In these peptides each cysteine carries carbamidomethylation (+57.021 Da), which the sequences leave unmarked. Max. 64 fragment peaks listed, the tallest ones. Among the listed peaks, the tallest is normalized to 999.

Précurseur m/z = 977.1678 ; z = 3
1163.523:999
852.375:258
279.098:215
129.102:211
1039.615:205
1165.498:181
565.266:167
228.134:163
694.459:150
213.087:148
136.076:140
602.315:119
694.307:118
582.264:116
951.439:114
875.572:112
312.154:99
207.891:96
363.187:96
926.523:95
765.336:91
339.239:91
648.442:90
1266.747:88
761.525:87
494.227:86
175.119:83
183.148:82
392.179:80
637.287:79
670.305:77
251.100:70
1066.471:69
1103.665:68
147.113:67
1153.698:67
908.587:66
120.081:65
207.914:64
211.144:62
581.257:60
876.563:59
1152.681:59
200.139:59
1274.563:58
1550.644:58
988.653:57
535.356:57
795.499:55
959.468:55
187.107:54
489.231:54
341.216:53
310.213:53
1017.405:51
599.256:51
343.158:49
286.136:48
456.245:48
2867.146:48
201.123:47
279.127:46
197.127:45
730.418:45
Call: YDLPIKPVILNLDGSQPDVSAEAMTDK [confident]
Chemical formula: C129H209N31O44S
Theoretical neutral mass: 2928.4790 Da
Matched intensity: 74%
Backbone bonds with an ion: 20 of 26
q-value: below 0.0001
Observed mass: 2928.482 Da
Order not fixed by the main ion series: Y1-D2, P7-V8, D13-Q16, T25-D26
Matched peaks: y(1)-18 at 129.102; immonium Y at 136.076; y(1) at 147.113; internal LP-28 at 183.148; internal VS at 187.107; internal PV at 197.127; internal LN-28 at 200.139; internal LP at 211.144; internal PD at 213.087; internal LN at 228.134; a(2) at 251.100; b(2) at 279.098; internal PVI at 310.213; internal PDV at 312.154; internal PIK at 339.239; internal ILN at 341.216; internal NLD at 343.158; y(3) at 363.187; b(3) at 392.179; internal LNLD at 456.245; b(4) at 489.231; y(4) at 494.227; internal PIKPV at 535.356; y(5) at 565.266; y(11)^2 at 582.264; b(5) at 602.315; y(12)-18^2 at 637.287; internal PIKPVI at 648.442; y(6) at 694.307; b(6) at 730.418; y(7) at 765.336; y(8) at 852.375; b(8) at 926.523; y(9) at 951.439; b(9) at 1039.615; y(10) at 1066.471; b(10) at 1152.681; y(11) at 1163.523; b(11) at 1266.747; y(12)-17 at 1274.563; y(15) at 1550.644

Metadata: The protease used was trypsin. Data were collected with HCD fragmentation on Q Exactive.